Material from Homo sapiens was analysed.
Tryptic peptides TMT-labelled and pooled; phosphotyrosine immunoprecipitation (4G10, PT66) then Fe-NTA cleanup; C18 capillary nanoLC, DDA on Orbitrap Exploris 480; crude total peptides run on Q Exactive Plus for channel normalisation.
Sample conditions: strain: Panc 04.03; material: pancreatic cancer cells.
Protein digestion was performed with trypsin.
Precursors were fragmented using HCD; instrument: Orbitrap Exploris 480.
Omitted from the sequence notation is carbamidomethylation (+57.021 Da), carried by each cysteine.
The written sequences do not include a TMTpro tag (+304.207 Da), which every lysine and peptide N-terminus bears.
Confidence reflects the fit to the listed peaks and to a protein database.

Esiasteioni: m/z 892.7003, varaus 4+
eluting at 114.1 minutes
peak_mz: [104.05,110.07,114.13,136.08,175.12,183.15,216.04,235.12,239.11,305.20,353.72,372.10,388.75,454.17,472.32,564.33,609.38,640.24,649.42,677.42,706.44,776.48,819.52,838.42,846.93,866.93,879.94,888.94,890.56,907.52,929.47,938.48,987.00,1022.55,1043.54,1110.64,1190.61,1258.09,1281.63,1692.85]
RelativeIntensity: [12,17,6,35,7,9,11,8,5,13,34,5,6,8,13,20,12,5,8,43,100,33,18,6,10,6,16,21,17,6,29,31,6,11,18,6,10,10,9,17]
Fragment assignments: 175.12 -> y1, 472.32 -> y4, 609.38 -> y5, 305.20 -> y5^2, 706.44 -> y6, 353.72 -> y6^2, 819.52 -> y7, 890.56 -> y8, 1110.64 -> y10, 1692.85 -> y14, 846.93 -> y14^2, 564.33 -> b3, 677.42 -> b4, 776.48 -> b5, 907.52 -> b6, 1022.55 -> b7, 1281.63 -> b10, 838.42 -> b14^2, 888.94 -> b15^2, 938.48 -> b16^2, 987.00 -> b17^2, 1043.54 -> b18^2, 1258.09 -> b21^2, 879.94 -> b15-18^2, 929.47 -> b16-18^2, 649.42 -> a4, 235.12 -> int(PH), 239.11 -> int(TH), 454.17 -> int(PIY(ph)), 640.24 -> int(PIY(ph)EG), 104.05 -> imm. M, 110.07 -> imm. H, 136.08 -> imm. Y, 216.04 -> imm. Y(ph)
Assignment: TTGIVMDSGDGVTHTVPIY(ph)EGYALPHAILR (prob. 90%); else TTGIVMDSGDGVTHTVPIYEGY(ph)ALPHAILR (prob. 5%)
Elemental formula: C150[13C]7H249N38[15N]2O50PS